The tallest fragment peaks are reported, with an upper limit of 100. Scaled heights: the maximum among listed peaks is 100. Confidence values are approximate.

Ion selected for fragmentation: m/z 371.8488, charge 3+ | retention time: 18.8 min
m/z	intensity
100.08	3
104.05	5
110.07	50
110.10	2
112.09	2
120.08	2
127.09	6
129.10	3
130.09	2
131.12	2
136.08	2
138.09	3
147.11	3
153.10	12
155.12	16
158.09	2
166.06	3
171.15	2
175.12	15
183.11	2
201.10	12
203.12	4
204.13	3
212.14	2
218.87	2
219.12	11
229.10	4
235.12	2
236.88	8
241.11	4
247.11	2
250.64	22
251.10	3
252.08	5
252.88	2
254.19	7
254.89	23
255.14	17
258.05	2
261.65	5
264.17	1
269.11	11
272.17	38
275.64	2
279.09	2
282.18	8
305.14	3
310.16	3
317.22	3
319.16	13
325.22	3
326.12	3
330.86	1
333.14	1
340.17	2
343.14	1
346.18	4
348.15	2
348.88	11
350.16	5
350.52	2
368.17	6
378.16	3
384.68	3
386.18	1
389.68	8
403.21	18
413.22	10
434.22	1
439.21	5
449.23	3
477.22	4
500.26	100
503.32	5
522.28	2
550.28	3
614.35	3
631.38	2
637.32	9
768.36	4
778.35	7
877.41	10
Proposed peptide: M(ox)VVMHPMPR
Est. probability: 0.99
Runners-up: none
Elemental formula: C47H80N14O11S3 | Calculated monoisotopic mass: 1112.5293 Da | Mass error: -4.3 ppm | Share of listed intensity explained: 62% | Protein: Multifunctional protein CAD (CAD, P27708) | Location: 2179-2187 | Species: Homo sapiens | Neutral mass: 1112.525 Da | Stretches of unproven order: M1-V2
Identified fragments:
y1: 175.12
y2: 272.17
y3: 403.21
y4: 500.26
y4^2: 250.64
y5: 637.32
y5^2: 319.16
y6: 768.36
y6^2: 384.68
y7^2: 434.22
b2: 247.11
b3: 346.18
y1-NH3: 158.09
y2-NH3: 255.14
y3-NH3: 386.18
b2-CH4SO: 183.11
b2-H2O: 229.10
b3-CH4SO: 282.18
b4-CH4SO: 413.22
b5-CH4SO: 550.28
a2: 219.12
p-CH4SO^3: 350.52
internal HP: 235.12
internal MH-CO: 241.11
internal MH: 269.11
internal VMH: 368.17
immonium M: 104.05
immonium H: 110.07
immonium R-NH3: 112.09

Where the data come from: Sample from Homo sapiens. Recorded for this sample: strain: HEK293; material: cells; extract: total proteome; method: SILAC labelling; fraction: 14. The digestion used trypsin. Fragmentation was done with HCD.